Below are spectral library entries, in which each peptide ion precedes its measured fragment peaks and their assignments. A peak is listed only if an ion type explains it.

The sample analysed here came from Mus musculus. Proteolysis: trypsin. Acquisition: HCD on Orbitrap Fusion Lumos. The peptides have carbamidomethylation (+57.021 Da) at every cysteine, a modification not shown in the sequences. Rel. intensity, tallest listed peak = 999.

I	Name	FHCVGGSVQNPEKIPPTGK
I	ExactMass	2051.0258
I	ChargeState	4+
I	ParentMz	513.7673
#m/z (Th) | Intensity | assignment
120.080 | 211 | imm(F)
129.103 | 246 | y1-H2O
147.112 | 156 | y1
250.148 | 140 | y5^2
285.136 | 259 | b2
355.199 | 113 | internal PEK
402.236 | 255 | y4
445.165 | 199 | b3
481.282 | 105 | y5-H2O
483.789 | 190 | y9^2
499.290 | 999 | y5
540.809 | 206 | y10^2
544.231 | 161 | b4
595.835 | 164 | y11-H2O^2
596.331 | 302 | y11-NH3^2
604.842 | 244 | y11^2
654.375 | 206 | y12^2
658.284 | 178 | b6
697.889 | 151 | y13^2
726.399 | 169 | y14^2
727.301 | 188 | b7-H2O
745.313 | 212 | b7
754.905 | 120 | y15^2
966.561 | 357 | y9
Estimated probability: 0.99

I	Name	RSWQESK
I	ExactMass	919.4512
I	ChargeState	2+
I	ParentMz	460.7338
#m/z (Th) | Intensity | assignment
129.103 | 361 | y1-H2O
130.087 | 172 | y1-NH3
147.113 | 304 | y1
216.135 | 158 | y2-H2O
234.146 | 754 | y2
244.142 | 47 | b2
279.644 | 89 | b4^2
345.177 | 83 | y3-H2O
363.186 | 63 | y3
430.221 | 124 | b3
451.729 | 236 | p-H2O^2
452.225 | 340 | p-NH3^2
530.285 | 105 | a4
541.249 | 46 | b4-NH3
558.279 | 388 | b4
659.329 | 366 | a5
670.295 | 98 | b5-NH3
687.323 | 999 | b5
746.358 | 157 | a6
756.352 | 67 | b6-H2O
764.356 | 48 | y6
774.355 | 417 | b6
Estimated probability: 0.99